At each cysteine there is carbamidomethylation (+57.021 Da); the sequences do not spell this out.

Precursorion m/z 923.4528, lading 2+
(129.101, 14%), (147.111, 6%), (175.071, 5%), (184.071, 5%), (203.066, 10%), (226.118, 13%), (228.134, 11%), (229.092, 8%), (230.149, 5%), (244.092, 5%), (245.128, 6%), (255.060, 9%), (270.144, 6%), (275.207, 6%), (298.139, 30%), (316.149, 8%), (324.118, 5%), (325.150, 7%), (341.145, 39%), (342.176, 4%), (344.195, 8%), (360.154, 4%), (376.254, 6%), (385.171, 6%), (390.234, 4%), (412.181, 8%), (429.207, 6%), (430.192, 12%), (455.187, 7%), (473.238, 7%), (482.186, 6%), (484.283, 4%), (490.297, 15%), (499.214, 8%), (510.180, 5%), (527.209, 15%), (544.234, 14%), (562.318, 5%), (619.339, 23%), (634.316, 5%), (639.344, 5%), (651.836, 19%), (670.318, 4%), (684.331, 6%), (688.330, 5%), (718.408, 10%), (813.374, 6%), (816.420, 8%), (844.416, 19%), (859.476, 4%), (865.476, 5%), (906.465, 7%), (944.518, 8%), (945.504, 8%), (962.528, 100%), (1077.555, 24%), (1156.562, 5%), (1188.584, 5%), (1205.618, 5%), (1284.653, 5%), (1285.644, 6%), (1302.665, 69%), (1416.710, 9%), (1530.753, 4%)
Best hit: DSLNNPQDPFVENTKK
Confidence: 99%
Modifications: none
Elemental formula: C79H124N22O29
Calculated monoisotopic mass: 1844.8905 Da
Bonds covered: 14 of 15
Residues whose order the peaks leave open: D1-S2
Ions assigned: 962.528 = y8, 1302.665 = y11, 341.145 = internal PQD, 298.139 = b3-18, 1077.555 = y9, 619.339 = y5, 651.836 = y11^2, 490.297 = y4, 527.209 = b5-17, 544.234 = b5, 129.101 = y1-18, 226.118 = internal PQ, 430.192 = b4, 228.134 = internal LN, 203.066 = b2, 718.408 = y6, 1416.710 = y12, 344.195 = internal PFV, 945.504 = y8-17, 944.518 = y8-18, 316.149 = b3, 229.092 = internal NN, 412.181 = b4-18, 473.238 = internal PFVE, 455.187 = internal NPQD, 684.331 = internal PQDPFV, 429.207 = internal SLNN, 275.207 = y2, 1285.644 = y11-17, 245.128 = internal PF, 376.254 = y3, 147.111 = y1, 1205.618 = y10, 175.071 = a2, 1284.653 = y11-18, 230.149 = internal TK, 865.476 = y7, 244.092 = internal QD, 1188.584 = y10-17, 688.330 = internal PFVENT, 342.176 = internal LNN, 1530.753 = y13, 360.154 = internal DPF

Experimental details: This sample is of Homo sapiens origin. Experimental condition: clinical group: histologically normal; time: fetal; material: liver; extract: basic reversed-phase peptide fractionation; method: basic reversed-phase fractionation, LTQ Orbitrap Elite; fraction: 15. Ions fragmented via HCD.